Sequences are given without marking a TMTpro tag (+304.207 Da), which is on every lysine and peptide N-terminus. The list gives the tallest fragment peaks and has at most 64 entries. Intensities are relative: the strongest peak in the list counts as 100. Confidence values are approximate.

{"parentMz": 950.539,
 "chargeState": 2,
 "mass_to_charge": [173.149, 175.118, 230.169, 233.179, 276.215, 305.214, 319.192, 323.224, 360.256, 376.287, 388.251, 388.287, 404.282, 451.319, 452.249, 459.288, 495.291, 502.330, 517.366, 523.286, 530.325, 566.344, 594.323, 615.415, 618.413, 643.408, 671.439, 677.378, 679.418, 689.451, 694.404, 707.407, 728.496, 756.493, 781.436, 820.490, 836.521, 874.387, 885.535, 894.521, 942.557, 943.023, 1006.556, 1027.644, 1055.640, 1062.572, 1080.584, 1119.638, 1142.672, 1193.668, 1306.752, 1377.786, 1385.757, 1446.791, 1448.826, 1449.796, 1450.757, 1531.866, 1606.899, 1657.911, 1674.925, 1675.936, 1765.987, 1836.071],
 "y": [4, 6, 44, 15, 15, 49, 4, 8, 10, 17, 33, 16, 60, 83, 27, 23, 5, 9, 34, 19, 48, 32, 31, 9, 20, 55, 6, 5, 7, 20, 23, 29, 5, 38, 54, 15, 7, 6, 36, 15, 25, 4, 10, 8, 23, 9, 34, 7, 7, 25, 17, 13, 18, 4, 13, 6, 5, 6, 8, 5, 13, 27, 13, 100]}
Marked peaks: 305.214 (cleaved tag), 451.319 (y1), 452.249 (b1), 459.288 (b2-CH4SO), 495.291 (a2), 523.286 (b2), 530.325 (b3-CH4SO), 566.344 (y2), 594.323 (b3), 643.408 (b4-CH4SO), 677.378 (y3-NH3), 694.404 (y3), 707.407 (b4), 756.493 (b5-CH4SO), 781.436 (y4), 820.490 (b5), 885.535 (b6-CH4SO), 894.521 (y5), 942.557 (b7-CH4SO), 1006.556 (b7), 1055.640 (b8-CH4SO), 1062.572 (y7-H2O), 1080.584 (y7), 1119.638 (b8), 1142.672 (b9-CH4SO), 1193.668 (y8), 1306.752 (y9), 1377.786 (y10), 1385.757 (b11-CH4SO), 1448.826 (y11)
Call: M(+15.99)AALLEGLSQDK
Match probability: 99%
Modified residues: oxidation on M1
Molecular formula: C70[13C]14H144N16[15N]4O26S
Share of listed intensity explained: 59%
Bond coverage: 10 of 11
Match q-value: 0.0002
Source protein: Ciliary rootlet coiled-coil protein 2 (Crocc2, F6XLV1)
Organism: Mus musculus
Residues whose order the peaks leave open: E6-G7

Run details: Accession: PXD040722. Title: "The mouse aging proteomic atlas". The sample derives from Mus musculus. Sample conditions: strain: C57BL/6J; genotype: wild type; mixed in run: ages 6, 15, 24 and 30 months. Digestion protease: trypsin. Mass spectrometer used: Orbitrap Fusion Lumos.